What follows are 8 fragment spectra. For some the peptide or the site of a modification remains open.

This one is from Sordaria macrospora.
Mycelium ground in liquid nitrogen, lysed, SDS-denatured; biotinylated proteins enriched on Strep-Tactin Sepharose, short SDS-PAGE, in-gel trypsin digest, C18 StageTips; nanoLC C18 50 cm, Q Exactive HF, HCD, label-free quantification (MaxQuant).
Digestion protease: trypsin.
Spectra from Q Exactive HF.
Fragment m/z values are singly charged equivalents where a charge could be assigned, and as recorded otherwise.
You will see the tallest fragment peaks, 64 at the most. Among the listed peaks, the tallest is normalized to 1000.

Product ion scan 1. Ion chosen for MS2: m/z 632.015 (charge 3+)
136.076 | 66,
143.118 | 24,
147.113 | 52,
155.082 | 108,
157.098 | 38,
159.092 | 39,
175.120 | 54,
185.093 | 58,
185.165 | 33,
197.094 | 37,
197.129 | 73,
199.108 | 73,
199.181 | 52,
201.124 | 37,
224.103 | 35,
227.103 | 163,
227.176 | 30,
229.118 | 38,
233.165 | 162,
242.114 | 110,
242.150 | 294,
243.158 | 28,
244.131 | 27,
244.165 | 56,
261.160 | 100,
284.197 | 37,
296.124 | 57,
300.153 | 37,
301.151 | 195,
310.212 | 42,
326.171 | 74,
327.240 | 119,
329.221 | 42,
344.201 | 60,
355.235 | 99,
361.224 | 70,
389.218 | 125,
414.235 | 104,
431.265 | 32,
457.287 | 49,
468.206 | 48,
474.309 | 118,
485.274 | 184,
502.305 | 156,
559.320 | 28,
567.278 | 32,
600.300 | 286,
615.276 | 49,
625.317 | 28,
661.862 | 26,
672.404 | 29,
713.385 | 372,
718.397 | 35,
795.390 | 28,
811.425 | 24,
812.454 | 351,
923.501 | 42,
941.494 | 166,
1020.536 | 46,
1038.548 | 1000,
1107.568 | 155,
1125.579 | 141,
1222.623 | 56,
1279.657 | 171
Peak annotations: y1 at 147.11; GP internal at 155.08; PS-CO internal at 157.10; PS internal at 185.09; y4-NH3²⁺ at 199.11; LI-CO internal at 199.18; EV-CO internal at 201.12; GPS-H2O internal at 224.10; y2-NH3 at 227.10; LI internal at 227.18; EV internal at 229.12; IF-CO internal at 233.17; GPS internal at 242.11; b3 at 242.15; y2 at 244.13; IF internal at 261.16; GLI internal at 284.20; IDA internal at 300.15; y3 at 301.15; PEV internal at 326.17; a4 at 327.24; b4 at 355.24; y4 at 414.24; GLIF internal at 431.27; a5 at 474.31; y5 at 485.27; b5 at 502.31; y6 at 600.30; PEVIDA internal at 625.32; b7 at 672.40; y7 at 713.39; y8 at 812.45; y9 at 941.49; y10-H2O at 1020.54; y10 at 1038.55; y11-H2O at 1107.57; y11 at 1125.58; y12 at 1222.62; y13 at 1279.66
Match: AGLIFIGPSPEVIDALGD(-18.01)K
ID confidence: probable, 90%

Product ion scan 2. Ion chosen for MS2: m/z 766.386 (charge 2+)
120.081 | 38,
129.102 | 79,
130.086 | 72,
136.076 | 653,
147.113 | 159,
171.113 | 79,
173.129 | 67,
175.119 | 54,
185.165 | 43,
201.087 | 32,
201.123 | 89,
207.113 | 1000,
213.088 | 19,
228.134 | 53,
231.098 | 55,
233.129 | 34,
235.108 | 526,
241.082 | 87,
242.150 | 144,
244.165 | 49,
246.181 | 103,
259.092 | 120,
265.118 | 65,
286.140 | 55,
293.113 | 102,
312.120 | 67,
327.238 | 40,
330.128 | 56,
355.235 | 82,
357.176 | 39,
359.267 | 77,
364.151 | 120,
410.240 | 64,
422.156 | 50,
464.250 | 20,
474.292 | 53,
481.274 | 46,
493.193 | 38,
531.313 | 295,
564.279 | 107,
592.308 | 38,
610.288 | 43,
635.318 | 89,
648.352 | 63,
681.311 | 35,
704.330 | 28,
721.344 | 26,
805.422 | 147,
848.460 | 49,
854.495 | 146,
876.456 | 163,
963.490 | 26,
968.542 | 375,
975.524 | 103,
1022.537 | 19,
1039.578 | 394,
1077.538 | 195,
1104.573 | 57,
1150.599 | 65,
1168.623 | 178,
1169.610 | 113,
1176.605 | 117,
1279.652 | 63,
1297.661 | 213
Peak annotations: y1-H2O at 129.10; y1-NH3 at 130.09; Imm-Y at 136.08; y1 at 147.11; LG internal at 171.11; EA internal at 201.09; a2 at 207.11; EE-CO internal at 231.10; b2 at 235.11; EE-H2O internal at 241.08; y2 at 246.18; EE internal at 259.09; YE-CO internal at 265.12; LGD internal at 286.14; YE internal at 293.11; EEA-H2O internal at 312.12; EEA internal at 330.13; y3 at 359.27; b3 at 364.15; YEE internal at 422.16; y4 at 474.29; b4 at 493.19; y5 at 531.31; y8 at 854.50; y9 at 968.54; y10 at 1039.58; y11 at 1168.62; y12-H2O at 1279.65; y12 at 1297.66
Match: AYEEAND(-18.01)LLGDIVK
ID confidence: probable, 85%

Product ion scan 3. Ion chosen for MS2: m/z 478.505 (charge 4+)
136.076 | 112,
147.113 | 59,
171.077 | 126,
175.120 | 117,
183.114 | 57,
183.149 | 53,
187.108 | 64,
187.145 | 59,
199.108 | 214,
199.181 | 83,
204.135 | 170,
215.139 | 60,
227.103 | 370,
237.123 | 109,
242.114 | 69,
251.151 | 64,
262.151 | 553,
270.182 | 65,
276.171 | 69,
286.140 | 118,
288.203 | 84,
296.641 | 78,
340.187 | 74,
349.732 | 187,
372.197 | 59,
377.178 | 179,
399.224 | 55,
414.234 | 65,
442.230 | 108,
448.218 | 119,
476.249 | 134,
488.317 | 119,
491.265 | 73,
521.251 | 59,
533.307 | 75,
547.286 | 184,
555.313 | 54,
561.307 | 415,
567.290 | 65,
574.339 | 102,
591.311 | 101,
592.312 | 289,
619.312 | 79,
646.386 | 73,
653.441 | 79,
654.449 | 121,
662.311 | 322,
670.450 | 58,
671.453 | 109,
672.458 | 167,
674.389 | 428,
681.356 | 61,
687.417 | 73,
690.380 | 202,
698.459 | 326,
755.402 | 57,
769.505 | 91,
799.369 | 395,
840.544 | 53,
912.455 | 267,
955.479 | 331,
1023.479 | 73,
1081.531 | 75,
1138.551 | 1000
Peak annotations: none
Match: unassigned

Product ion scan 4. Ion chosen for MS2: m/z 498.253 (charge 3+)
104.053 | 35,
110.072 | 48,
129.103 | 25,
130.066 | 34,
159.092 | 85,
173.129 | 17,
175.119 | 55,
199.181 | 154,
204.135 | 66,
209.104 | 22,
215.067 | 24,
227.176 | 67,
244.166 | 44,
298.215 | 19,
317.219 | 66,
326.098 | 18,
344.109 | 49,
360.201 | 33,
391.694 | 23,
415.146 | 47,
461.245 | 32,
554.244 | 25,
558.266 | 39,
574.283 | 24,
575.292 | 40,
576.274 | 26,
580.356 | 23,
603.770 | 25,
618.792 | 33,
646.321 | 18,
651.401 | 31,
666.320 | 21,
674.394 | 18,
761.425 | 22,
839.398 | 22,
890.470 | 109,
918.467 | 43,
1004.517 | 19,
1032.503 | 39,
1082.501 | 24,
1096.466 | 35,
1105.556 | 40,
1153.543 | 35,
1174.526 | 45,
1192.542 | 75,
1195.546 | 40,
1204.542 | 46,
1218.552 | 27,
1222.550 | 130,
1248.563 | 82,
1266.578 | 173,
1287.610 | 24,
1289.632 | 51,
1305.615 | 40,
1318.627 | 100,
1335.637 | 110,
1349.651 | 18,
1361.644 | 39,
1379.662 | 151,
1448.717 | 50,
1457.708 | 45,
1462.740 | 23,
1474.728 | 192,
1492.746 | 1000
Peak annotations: y1 at 175.12; a2 at 199.18; b2 at 227.18; b3 at 298.22; y3 at 360.20; y4 at 461.25; y5-NH3 at 558.27; y5 at 575.29; a9 at 890.47; b9 at 918.47; a10 at 1004.52; b10 at 1032.50; y10 at 1096.47; y11 at 1195.55; y12-H2O at 1248.56; y12 at 1266.58; b13 at 1318.63; y13-H2O at 1361.64; y13 at 1379.66; parent at 1492.75
Match: LLAVGPLSENTGQR plus a calcium ion in place of two protons (+37.947 Da), site not determined
ID confidence: probable, 90%

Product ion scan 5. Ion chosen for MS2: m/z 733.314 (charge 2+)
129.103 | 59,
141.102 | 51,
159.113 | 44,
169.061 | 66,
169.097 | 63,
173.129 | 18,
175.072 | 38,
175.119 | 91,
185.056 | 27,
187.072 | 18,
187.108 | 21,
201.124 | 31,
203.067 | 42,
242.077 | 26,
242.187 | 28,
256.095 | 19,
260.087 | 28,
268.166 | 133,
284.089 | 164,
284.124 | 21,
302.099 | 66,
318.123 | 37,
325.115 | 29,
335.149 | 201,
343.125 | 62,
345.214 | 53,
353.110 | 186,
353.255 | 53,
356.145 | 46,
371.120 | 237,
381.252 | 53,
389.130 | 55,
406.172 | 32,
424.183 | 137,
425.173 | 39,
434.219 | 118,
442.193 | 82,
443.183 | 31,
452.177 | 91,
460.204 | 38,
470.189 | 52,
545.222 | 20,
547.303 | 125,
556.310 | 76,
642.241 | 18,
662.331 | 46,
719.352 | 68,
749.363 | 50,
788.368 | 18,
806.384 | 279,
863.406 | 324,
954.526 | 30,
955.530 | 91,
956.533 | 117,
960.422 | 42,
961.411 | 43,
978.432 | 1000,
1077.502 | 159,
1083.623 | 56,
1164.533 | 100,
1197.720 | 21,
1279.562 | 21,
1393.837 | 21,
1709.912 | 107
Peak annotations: SV-CO internal at 159.11; b2-H2O at 169.06; SV-H2O internal at 169.10; DS-CO internal at 175.07; y1 at 175.12; DS-H2O internal at 185.06; b2 at 187.07; SV internal at 187.11; DS internal at 203.07; GDS-H2O internal at 242.08; GDS internal at 260.09; b3-H2O at 284.09; b3 at 302.10; y2-NH3 at 318.12; y2 at 335.15; b4-H2O at 371.12; b4 at 389.13; y3 at 434.22; b5-H2O at 470.19; y4 at 547.30; b6-H2O at 642.24; y5 at 662.33; y6 at 749.36; y7-H2O at 788.37; y7 at 806.38; y8-H2O at 960.42; y8-NH3 at 961.41; y8 at 978.43; y9 at 1077.50; y10 at 1164.53; y11 at 1279.56
Match: EGDSVD(+57.02)GSDLVC(+57.02)R
ID confidence: possible, 60%
Competing matches: EGDSVDGSD(+57.02)LVC(+57.02)R [unlikely, 15%]
Too few site-determining ions to place the modification firmly.

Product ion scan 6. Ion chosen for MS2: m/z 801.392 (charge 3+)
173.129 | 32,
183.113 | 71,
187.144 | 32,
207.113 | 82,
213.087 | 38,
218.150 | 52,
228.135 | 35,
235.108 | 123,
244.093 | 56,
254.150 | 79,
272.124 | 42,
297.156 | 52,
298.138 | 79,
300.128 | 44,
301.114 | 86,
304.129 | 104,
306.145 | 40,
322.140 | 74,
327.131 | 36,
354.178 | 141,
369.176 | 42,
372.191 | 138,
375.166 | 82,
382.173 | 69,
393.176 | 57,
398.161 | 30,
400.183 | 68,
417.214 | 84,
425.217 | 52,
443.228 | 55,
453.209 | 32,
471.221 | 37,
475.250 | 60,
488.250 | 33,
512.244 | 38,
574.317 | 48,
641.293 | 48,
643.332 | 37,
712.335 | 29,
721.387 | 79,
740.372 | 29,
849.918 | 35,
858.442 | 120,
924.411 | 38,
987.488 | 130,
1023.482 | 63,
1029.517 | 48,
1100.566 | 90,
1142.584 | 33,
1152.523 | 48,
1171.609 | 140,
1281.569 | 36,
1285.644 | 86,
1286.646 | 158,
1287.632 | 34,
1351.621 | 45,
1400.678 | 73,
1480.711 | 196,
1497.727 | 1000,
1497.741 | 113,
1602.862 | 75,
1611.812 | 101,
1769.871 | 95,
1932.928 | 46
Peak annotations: AY-CO internal at 207.11; PD internal at 213.09; y2 at 218.15; GVA internal at 228.14; AY internal at 235.11; b3 at 244.09; N(+0.98)GV internal at 272.12; b4 at 301.11; YAS-H2O internal at 304.13; AYA internal at 306.15; YAS internal at 322.14; PDN internal at 327.13; a5 at 372.19; b5-H2O at 382.17; AYAS internal at 393.18; b5 at 400.18; b6-H2O at 453.21; b6 at 471.22; y4 at 475.25; y5 at 574.32; y11²⁺ at 643.33; y6 at 721.39; y13-H2O²⁺ at 740.37; y7 at 858.44; y8 at 987.49; y9 at 1100.57; y10 at 1171.61; y11 at 1285.64; y12 at 1400.68; y13-NH3 at 1480.71; y13 at 1497.73
Match: GAN(+0.98)GVAYASLPDNAIEHFVEQAK
ID confidence: confident, 98%

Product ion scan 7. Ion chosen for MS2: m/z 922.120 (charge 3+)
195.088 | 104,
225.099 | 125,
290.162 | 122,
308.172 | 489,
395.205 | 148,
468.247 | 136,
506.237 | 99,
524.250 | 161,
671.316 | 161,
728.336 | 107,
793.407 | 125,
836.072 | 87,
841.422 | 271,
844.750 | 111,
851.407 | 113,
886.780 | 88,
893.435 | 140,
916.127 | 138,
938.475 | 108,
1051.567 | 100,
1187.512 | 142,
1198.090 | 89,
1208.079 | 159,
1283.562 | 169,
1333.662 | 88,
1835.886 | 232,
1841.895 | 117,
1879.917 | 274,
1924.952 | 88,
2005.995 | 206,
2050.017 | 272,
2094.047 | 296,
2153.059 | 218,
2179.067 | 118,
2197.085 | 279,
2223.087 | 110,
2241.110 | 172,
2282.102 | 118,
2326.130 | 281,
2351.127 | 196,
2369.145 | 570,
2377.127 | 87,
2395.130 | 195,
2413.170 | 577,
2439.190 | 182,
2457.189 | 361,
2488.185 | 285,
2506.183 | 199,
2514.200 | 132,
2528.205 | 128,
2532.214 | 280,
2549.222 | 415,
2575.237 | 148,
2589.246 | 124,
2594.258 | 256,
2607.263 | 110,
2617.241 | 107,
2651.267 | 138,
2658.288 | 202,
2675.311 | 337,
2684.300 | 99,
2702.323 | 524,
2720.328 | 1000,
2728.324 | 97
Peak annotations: none
Match: unassigned

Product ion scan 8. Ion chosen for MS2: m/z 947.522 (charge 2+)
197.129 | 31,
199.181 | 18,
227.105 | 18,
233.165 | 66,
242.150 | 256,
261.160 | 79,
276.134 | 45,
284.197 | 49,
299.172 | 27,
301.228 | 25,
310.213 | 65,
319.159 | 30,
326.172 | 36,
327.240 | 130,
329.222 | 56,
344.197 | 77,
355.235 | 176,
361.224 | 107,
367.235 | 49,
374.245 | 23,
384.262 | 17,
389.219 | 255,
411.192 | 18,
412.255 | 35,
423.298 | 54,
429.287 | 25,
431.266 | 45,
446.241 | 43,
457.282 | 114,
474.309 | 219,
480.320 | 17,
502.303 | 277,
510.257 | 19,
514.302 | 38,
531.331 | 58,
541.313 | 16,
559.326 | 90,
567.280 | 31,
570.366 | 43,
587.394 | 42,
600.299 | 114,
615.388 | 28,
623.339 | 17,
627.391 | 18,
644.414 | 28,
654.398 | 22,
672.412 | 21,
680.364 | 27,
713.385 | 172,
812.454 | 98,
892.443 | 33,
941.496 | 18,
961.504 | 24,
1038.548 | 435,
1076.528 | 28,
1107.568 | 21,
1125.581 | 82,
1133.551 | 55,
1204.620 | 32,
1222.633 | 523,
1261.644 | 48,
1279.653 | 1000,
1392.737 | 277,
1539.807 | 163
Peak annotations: PE internal at 227.11; IF-CO internal at 233.17; b3 at 242.15; IF internal at 261.16; GLI internal at 284.20; y3 at 319.16; PEV internal at 326.17; a4 at 327.24; b4 at 355.24; LIF internal at 374.25; GLIF internal at 431.27; a5 at 474.31; b5 at 502.30; PSPEV internal at 510.26; a6 at 587.39; y6 at 600.30; b6 at 615.39; PSPEVI internal at 623.34; a7 at 644.41; b7-H2O at 654.40; b7 at 672.41; y7 at 713.39; y8 at 812.45; y9 at 941.50; y10 at 1038.55; y11-H2O at 1107.57; y11 at 1125.58; y12-H2O at 1204.62; y12 at 1222.63; y13-H2O at 1261.64; y13 at 1279.65; y14 at 1392.74; y15 at 1539.81
Match: AGLIFIGPSPEVID(-18.01)ALGDK
ID confidence: likely, 75%
Competing matches: AGLIFIGPSPEVIDALGD(-18.01)K [unlikely, 10%]
Too few site-determining ions to place the modification firmly.